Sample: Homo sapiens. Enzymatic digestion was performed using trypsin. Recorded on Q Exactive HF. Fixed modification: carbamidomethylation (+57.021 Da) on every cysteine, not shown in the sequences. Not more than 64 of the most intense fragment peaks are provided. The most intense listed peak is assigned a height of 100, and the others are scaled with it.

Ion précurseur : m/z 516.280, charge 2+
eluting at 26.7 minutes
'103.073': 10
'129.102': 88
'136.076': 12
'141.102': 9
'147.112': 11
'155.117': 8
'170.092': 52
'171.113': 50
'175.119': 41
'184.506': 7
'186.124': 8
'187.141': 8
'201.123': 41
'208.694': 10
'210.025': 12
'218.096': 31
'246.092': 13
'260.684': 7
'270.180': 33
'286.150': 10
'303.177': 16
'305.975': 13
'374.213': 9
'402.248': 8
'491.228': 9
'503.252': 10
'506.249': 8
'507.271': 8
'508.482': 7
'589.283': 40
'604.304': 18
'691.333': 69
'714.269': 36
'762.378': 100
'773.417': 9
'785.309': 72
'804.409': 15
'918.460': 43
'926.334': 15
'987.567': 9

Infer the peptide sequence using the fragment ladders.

Precursor m/z 516.280 at 2+ works out to 1030.545 Da neutral mass.

For the y series, read from the C-terminus and start from water plus a proton (19.018):
y1 175.119: +156.101 = R
y2 303.177: +128.058 = Q
y3 374.213: +71.036 = A
y4 503.252: +129.039 = E
y5 604.304: +101.052 = T
y6 691.333: +87.029 = S
y7 762.378: +71.045 = A
y? 918.460: +156.082 = a gap consistent with R, or G + V
Taking the last y ion from MH+ leaves 113.09 = L/I

b series read N-terminus first; origin at a proton (1.007):
b2 171.113: +170.106 = a gap consistent with A + V, or G + L/I
b3 270.180: +99.067 = V

Given the precursor mass, the b ion at 171.113 and the y ion at 918.460 break bonds that are 57.01 apart: G

LGVASTEAQR is the matched peptide, and its calculated mass is 1030.541 Da. Telling L from I takes more than these masses.

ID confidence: very strong, 99%
Fragment ions: b2 = 171.113, y1 = 175.119, b3 = 270.180, y2-NH3 = 286.150, y2 = 303.177, y3 = 374.213, y4 = 503.252, precursor-H2O(2+) = 507.271, y5 = 604.304, y6 = 691.333, y7 = 762.378, y9 = 918.460